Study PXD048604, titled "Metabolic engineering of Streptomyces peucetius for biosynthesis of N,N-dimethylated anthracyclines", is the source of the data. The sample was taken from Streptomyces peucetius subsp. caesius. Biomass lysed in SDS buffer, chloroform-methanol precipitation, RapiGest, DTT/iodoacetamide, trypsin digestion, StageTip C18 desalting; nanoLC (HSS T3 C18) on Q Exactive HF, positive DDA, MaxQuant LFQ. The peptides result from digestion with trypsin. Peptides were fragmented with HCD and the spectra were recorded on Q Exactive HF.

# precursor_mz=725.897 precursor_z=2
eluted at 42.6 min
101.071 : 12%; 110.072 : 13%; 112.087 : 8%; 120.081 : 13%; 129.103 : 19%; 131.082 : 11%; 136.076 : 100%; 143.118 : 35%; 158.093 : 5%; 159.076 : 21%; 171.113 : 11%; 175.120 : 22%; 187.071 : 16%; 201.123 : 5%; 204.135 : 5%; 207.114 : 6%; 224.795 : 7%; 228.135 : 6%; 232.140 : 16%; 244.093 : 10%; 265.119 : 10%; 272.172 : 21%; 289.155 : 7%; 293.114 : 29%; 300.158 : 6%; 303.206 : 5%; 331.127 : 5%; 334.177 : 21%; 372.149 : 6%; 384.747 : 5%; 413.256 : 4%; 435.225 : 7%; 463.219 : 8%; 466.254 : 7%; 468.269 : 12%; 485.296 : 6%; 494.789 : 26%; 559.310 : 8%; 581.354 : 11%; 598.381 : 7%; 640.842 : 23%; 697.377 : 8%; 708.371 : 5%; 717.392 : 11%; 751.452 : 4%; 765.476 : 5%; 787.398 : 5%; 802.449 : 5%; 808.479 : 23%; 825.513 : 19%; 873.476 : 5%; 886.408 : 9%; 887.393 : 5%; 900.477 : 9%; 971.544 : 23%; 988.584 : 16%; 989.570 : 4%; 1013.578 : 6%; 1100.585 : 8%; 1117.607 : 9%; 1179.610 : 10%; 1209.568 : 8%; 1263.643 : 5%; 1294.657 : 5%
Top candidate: GIYEYGGILGRPR
Assignment confidence: very high
Calculated monoisotopic mass: 1449.7728 Da
Intensity explained: 67%
Bonds covered: 10 of 12
Precursor neutral mass: 1449.779 Da
Fragment matches: y1 at 175.12, y2 at 272.17, y4 at 485.30, y5 at 598.38, y7++ at 384.75, y8 at 825.51, y8++ at 413.26, y9 at 988.58, y9++ at 494.79, y10 at 1117.61, y10++ at 559.31, y11++ at 640.84, y12++ at 697.38, b2 at 171.11, b3 at 334.18, b4 at 463.22, b11 at 1179.61, y1-NH3 at 158.09, y4-NH3 at 468.27, y5-NH3 at 581.35, y7-NH3 at 751.45, y8-NH3 at 808.48, y9-NH3 at 971.54, y10-NH3 at 1100.59, y11-NH3 at 1263.64, a2 at 143.12, a4 at 435.23, parent-NH3++ at 717.39, int. GGI at 228.14, int. YE-CO at 265.12, int. YE at 293.11, imm R-NH3 at 112.09, imm Y at 136.08